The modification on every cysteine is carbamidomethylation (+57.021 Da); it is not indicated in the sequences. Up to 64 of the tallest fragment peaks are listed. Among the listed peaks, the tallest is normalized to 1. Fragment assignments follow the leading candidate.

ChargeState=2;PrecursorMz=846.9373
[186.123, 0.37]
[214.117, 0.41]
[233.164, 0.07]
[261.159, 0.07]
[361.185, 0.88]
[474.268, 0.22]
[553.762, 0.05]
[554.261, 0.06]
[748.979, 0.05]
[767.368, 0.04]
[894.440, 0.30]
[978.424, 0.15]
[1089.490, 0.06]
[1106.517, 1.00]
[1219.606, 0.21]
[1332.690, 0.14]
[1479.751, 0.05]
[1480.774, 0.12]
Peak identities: y8 (894.440), y10 +PD (1106.517), y10++ (553.762), y11 +L (1219.606), y12 +L (1332.690), y13 +F (1479.751), b2 +NV (214.117), b3 +F (361.185), b4 +L (474.268), y10-NH3 (1089.490), a2 (186.123), int(FL-CO) (233.164), int(FL) (261.159), y10++ isotope (554.261)
Candidate sequences:
1. NVFLLPDGNGEFSRK (prob. 0.90)
Modifications: none
Molecular formula: C76H117N21O23
Theoretical neutral mass: 1691.8631 Da
Precursor error: -1.8 ppm
Share of listed intensity explained: 91%
Bond coverage: 5 of 14
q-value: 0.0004
Neutral mass: 1691.860 Da
Residues whose order the peaks leave open: N1-V2, P6-D7, G8-K15

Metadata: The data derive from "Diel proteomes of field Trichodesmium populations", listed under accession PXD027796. Digestion was done with trypsin. Instrument for these spectra: Q Exactive HF.